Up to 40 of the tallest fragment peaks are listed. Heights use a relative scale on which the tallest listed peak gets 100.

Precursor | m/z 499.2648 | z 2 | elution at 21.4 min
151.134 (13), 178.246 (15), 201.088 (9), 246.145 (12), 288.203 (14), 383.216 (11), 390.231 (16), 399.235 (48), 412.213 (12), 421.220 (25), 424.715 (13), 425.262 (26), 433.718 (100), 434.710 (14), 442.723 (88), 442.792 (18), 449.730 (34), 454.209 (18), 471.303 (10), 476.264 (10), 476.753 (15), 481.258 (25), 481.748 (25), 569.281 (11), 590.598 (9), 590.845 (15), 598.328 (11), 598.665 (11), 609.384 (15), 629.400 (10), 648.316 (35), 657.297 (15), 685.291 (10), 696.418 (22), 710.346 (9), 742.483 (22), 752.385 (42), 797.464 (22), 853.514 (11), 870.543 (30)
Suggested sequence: VGSGKWHNI (confidence 99%)
Mods: none
Molecular formula: C45H68N14O12
Calculated monoisotopic mass: 996.5141 Da
Error: +0.9 ppm
Explained intensity: 27%
Protein: Myeloid cell nuclear differentiation antigen (MNDA, P41218)
Protein positions: 351-359
Species: Homo sapiens
Precursor neutral mass: 996.515 Da
Residues the ladder does not order: S3-K5, W6-H7
Peaks accounted for: y2 = 246.145, y7^2 = 421.220, b8-H2O^2 = 424.715, b8^2 = 433.718, y8^2 = 449.730, y4 = 569.281, b7 = 752.385

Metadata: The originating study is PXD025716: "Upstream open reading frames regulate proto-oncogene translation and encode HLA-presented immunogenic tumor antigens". Sample from Homo sapiens. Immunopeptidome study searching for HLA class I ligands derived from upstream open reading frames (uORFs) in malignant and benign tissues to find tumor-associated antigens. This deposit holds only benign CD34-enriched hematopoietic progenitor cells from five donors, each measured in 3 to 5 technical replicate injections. Experimental condition: material: CD34-enriched hematopoietic progenitor cells from mobilized blood; clinical group: benign (no hematological malignancy); extract: HLA class I peptides (W6/32 immunoaffinity); method: nano-LC-MS/MS, Orbitrap Fusion Lumos, CID, positive. Sample preparation did not include digestion with a protease. Fragmentation = CID.